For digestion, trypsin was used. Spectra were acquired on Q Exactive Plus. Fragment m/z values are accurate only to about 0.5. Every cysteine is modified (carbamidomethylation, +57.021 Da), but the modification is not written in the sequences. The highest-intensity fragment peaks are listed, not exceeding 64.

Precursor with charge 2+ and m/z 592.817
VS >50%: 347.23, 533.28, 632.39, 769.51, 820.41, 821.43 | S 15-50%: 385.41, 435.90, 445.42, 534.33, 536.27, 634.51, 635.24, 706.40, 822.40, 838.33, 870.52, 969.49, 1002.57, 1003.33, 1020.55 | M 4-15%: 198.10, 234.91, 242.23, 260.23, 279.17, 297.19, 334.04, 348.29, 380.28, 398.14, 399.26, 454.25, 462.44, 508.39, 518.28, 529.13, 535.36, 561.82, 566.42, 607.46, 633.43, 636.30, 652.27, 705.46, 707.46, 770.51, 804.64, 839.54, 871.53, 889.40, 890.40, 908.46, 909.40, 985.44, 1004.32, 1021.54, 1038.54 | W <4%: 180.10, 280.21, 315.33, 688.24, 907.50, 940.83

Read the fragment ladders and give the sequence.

Neutral mass 1183.619 Da (precursor m/z 592.817, 2+).

The y series is read from the C-terminus and starts from water plus a proton (19.018):
y2 260.23: +241.21 = a mass that would fit K/Q + L/I
y3 347.23: +87.00 = S
y4 462.44: +115.21 = D
y5 533.28: +70.84 = A
y6 632.39: +99.11 = V
y7 769.51: +137.12 = H
y8 870.52: +101.01 = T
y9 969.49: +98.97 = V
Last y ion to MH+: 215.14 = a mass that would fit K/Q + S, or N + T

With a proton (1.007) as the starting point, the b ladder from the N-terminus reads:
b 315.33: +314.32 = a mass that would fit K/Q + W
b 652.27: +336.94 = a stretch that the mass alone does not identify
b 838.33: +186.06 = a mass that would fit W, or A + D, or E + G, or S + V
b 1038.54: +200.21 = a mass that would fit A + E, or L/I + S, or T + V
From: last b ion; to: whole peptide (MH+ - H2O); difference: 128.08 = K/Q

The complement of y 260.23 lies 113.14 from b 1038.54: L/I

From these steps alone: {215.14}VTHVADSL(K/Q). L = Leu or Ile.

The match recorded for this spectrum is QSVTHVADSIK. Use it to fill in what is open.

215.14 = QS (calculated 215.091)
Total: 1183.620 Da calculated, 1183.619 Da from the precursor.

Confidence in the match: very high, 99%
Interpreted peaks: 260.23 y2 | 347.23 y3 | 462.44 y4 | 533.28 y5 | 632.39 y6 | 769.51 y7 | 385.41 y7 2+ | 870.52 y8 | 435.90 y8 2+ | 969.49 y9 | 529.13 y10 2+ | 315.33 b3 | 652.27 b6 | 838.33 b8 | 1038.54 b10 | 242.23 y2-H2O | 198.10 b2-H2O | 297.19 b3-H2O | 398.14 b4-H2O | 399.26 b4-NH3 | 536.27 b5-NH3 | 635.24 b6-NH3 | 705.46 b7-H2O | 706.40 b7-NH3 | 820.41 b8-H2O | 821.43 b8-NH3 | 907.50 b9-H2O | 908.46 b9-NH3 | 1020.55 b10-H2O | 534.33 y5 13C | 633.43 y6 13C | 636.30 b6-NH3 13C | 707.46 b7-NH3 13C | 770.51 y7 13C | 822.40 b8-NH3 13C | 871.53 y8 13C | 909.40 b9-NH3 13C